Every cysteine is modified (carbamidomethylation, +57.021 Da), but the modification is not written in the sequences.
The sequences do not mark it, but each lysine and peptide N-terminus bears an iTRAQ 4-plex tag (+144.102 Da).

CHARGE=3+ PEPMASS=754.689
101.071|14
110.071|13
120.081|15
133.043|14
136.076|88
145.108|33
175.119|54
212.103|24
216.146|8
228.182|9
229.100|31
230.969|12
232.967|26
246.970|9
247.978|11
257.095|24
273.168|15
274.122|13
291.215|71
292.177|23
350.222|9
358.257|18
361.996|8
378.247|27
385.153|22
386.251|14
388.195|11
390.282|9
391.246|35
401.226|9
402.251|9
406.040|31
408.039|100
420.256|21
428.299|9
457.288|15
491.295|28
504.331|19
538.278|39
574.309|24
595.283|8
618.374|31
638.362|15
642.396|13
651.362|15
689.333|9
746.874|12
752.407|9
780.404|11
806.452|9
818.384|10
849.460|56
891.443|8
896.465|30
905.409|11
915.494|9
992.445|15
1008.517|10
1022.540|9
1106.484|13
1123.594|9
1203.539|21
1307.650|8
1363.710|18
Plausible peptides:
1. FVINYDYPNSSEDYVHR (near certain, 99%)
Mods: only the fixed ones
Formula: C100[13C]3H144N25[15N]O32
Theoretical neutral mass: 2261.0511 Da
Intensity explained: 33%
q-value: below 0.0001
Species: Mus musculus
Neutral mass: 2261.045 Da
Matched peaks:
101.071|14 (n/a)
110.071|13 (immonium H)
120.081|15 (immonium F)
133.043|14 (n/a)
136.076|88 (immonium Y)
145.108|33 (cleaved tag)
175.119|54 (y1)
212.103|24 (n/a)
216.146|8 (n/a)
228.182|9 (n/a)
229.100|31 (n/a)
230.969|12 (n/a)
232.967|26 (n/a)
246.970|9 (n/a)
247.978|11 (n/a)
257.095|24 (n/a)
273.168|15 (n/a)
274.122|13 (n/a)
291.215|71 (n/a)
292.177|23 (b1)
350.222|9 (n/a)
358.257|18 (n/a)
361.996|8 (n/a)
378.247|27 (n/a)
385.153|22 (n/a)
386.251|14 (n/a)
388.195|11 (n/a)
390.282|9 (n/a)
391.246|35 (b2)
401.226|9 (n/a)
402.251|9 (n/a)
406.040|31 (n/a)
408.039|100 (n/a)
420.256|21 (n/a)
428.299|9 (n/a)
457.288|15 (n/a)
491.295|28 (n/a)
504.331|19 (b3)
538.278|39 (n/a)
574.309|24 (y4)
595.283|8 (n/a)
618.374|31 (b4)
638.362|15 (n/a)
642.396|13 (n/a)
651.362|15 (n/a)
689.333|9 (y5)
746.874|12 (n/a)
752.407|9 (n/a)
780.404|11 (n/a)
806.452|9 (n/a)
818.384|10 (y6)
849.460|56 (n/a)
891.443|8 (n/a)
896.465|30 (b6)
905.409|11 (y7)
915.494|9 (n/a)
992.445|15 (y8)
1008.517|10 (n/a)
1022.540|9 (n/a)
1106.484|13 (y9)
1123.594|9 (n/a)
1203.539|21 (y10)
1307.650|8 (n/a)
1363.710|18 (n/a)

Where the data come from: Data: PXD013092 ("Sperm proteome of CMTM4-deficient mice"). Taxonomy: Mus musculus. Experimental condition: material: sperm; itraq mix: Cmtm4 knockout and wild type. Protease: trypsin. The instrument used was Q Exactive.